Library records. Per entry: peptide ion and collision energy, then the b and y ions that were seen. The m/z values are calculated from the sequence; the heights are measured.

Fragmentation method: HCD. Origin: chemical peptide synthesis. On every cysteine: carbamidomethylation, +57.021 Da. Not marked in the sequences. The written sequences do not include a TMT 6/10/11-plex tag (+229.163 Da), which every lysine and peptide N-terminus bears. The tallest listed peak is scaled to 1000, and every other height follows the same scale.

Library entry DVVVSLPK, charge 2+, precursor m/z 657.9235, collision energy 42
Peak: 345.197 / 580 "b1"
Peak: 376.276 / 120 "y1"
Peak: 444.266 / 510 "b2"
Peak: 473.328 / 1000 "y2"
Peak: 543.334 / 510 "b3"
Peak: 586.413 / 90 "y3"
Peak: 642.402 / 290 "b4"
Peak: 673.445 / 170 "y4"
Peak: 729.434 / 330 "b5"
Peak: 772.513 / 120 "y5"
Peak: 842.518 / 80 "b6"
Peak: 871.581 / 50 "y6"
Peak: 970.650 / 10 "y7"

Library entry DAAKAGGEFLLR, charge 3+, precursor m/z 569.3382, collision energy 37
Peak: 175.119 / 570 "y1"
Peak: 288.203 / 40 "y2"
Peak: 345.197 / 220 "b1"
Peak: 401.287 / 20 "y3"
Peak: 416.234 / 80 "b2"
Peak: 422.768 / 100 "b4++"
Peak: 458.287 / 60 "b5++"
Peak: 486.798 / 60 "b6++"
Peak: 487.271 / 80 "b3"
Peak: 515.308 / 100 "b7++"
Peak: 548.355 / 170 "y4"
Peak: 579.830 / 970 "b8++"
Peak: 610.372 / 50 "y9++"
Peak: 645.890 / 120 "y10++"
Peak: 653.364 / 1000 "b9++"
Peak: 677.398 / 20 "y5"
Peak: 681.409 / 520 "y11++"
Peak: 709.906 / 620 "b10++"
Peak: 734.420 / 40 "y6"
Peak: 766.448 / 250 "b11++"
Peak: 791.441 / 170 "y7"
Peak: 862.478 / 170 "y8"
Peak: 1158.652 / 10 "b8"
Peak: 1305.720 / 20 "b9"

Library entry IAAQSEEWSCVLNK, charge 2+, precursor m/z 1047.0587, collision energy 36
Peak: 343.254 / 1000 "b1"
Peak: 376.276 / 780 "y1"
Peak: 414.291 / 720 "b2"
Peak: 485.328 / 460 "b3"
Peak: 490.319 / 680 "y2"
Peak: 603.403 / 400 "y3"
Peak: 613.387 / 480 "b4"
Peak: 700.419 / 230 "b5"
Peak: 702.471 / 180 "y4"
Peak: 829.462 / 340 "b6"
Peak: 862.502 / 290 "y5"
Peak: 949.534 / 340 "y6"
Peak: 958.504 / 680 "b7"
Peak: 1135.613 / 310 "y7"
Peak: 1144.584 / 170 "b8"
Peak: 1231.616 / 150 "b9"
Peak: 1264.656 / 230 "y8"
Peak: 1391.646 / 140 "b10"
Peak: 1480.730 / 150 "y10"
Peak: 1490.715 / 120 "b11"

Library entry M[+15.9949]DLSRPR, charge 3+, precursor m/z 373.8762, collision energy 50
Peak: 136.589 / 40 "y2++"
Peak: 175.119 / 1000 "y1"
Peak: 214.640 / 60 "y3++"
Peak: 258.156 / 60 "y4++"
Peak: 272.172 / 880 "y2"
Peak: 314.698 / 140 "y5++"
Peak: 372.212 / 30 "y6++"
Peak: 377.206 / 20 "b1"
Peak: 492.233 / 20 "b2"
Peak: 515.305 / 30 "y4"

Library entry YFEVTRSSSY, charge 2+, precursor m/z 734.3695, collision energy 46
Peak: 182.081 / 210 "y1"
Peak: 269.113 / 140 "y2"
Peak: 393.234 / 550 "b1"
Peak: 538.256 / 20 "y9++"
Peak: 540.302 / 440 "b2"
Peak: 599.278 / 60 "y5"
Peak: 669.345 / 1000 "b3"
Peak: 700.326 / 30 "y6"
Peak: 768.413 / 220 "b4"
Peak: 799.394 / 70 "y7"
Peak: 869.461 / 70 "b5"
Peak: 928.437 / 30 "y8"
Peak: 1075.505 / 50 "y9"

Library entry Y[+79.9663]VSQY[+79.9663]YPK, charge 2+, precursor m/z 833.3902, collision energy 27
Peak: 376.276 / 160 "y1"
Peak: 473.200 / 320 "b1"
Peak: 473.328 / 1000 "y2"
Peak: 572.268 / 420 "b2"
Peak: 636.392 / 240 "y3"
Peak: 659.300 / 70 "b3"
Peak: 787.359 / 110 "b4"
Peak: 879.422 / 110 "y4"
Peak: 1007.480 / 30 "y5"
Peak: 1030.389 / 180 "b5"
Peak: 1094.512 / 250 "y6"
Peak: 1193.452 / 370 "b6"

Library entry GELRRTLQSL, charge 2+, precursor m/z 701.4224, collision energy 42
Peak: 132.102 / 290 "y1"
Peak: 219.134 / 240 "y2"
Peak: 287.192 / 380 "b1"
Peak: 347.193 / 90 "y3"
Peak: 416.234 / 1000 "b2"
Peak: 421.264 / 290 "b5++"
Peak: 437.267 / 330 "y7++"
Peak: 471.788 / 120 "b6++"
Peak: 493.809 / 370 "y8++"
Peak: 528.330 / 180 "b7++"
Peak: 529.318 / 420 "b3"
Peak: 592.359 / 530 "b8++"
Peak: 635.875 / 960 "b9++"
Peak: 685.419 / 300 "b4"
Peak: 717.425 / 520 "y6"
Peak: 873.526 / 120 "y7"
Peak: 986.611 / 170 "y8"

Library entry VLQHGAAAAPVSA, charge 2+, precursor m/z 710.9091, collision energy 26
Peak: 177.087 / 30 "y2"
Peak: 329.239 / 20 "b1"
Peak: 373.208 / 680 "y4"
Peak: 418.253 / 110 "b6++"
Peak: 444.245 / 120 "y5"
Peak: 453.772 / 240 "b7++"
Peak: 489.290 / 470 "b8++"
Peak: 515.282 / 20 "y6"
Peak: 524.809 / 1000 "b9++"
Peak: 570.381 / 50 "b3"
Peak: 573.335 / 100 "b10++"
Peak: 622.869 / 430 "b11++"
Peak: 666.385 / 160 "b12++"
Peak: 707.440 / 60 "b4"
Peak: 764.462 / 20 "b5"
Peak: 906.536 / 80 "b7"
Peak: 977.573 / 140 "b8"
Peak: 1048.610 / 560 "b9"

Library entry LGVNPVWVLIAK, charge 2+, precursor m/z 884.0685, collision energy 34
Peak: 343.254 / 471 "b1"
Peak: 376.276 / 824 "y1"
Peak: 400.276 / 471 "b2"
Peak: 447.313 / 706 "y2"
Peak: 499.344 / 529 "b3"
Peak: 560.397 / 471 "y3"
Peak: 613.387 / 1000 "b4"
Peak: 673.481 / 471 "y4"
Peak: 772.549 / 294 "y5"
Peak: 809.508 / 412 "b6"
Peak: 958.629 / 235 "y6"
Peak: 995.588 / 235 "b7"
Peak: 1094.656 / 177 "b8"
Peak: 1154.750 / 353 "y8"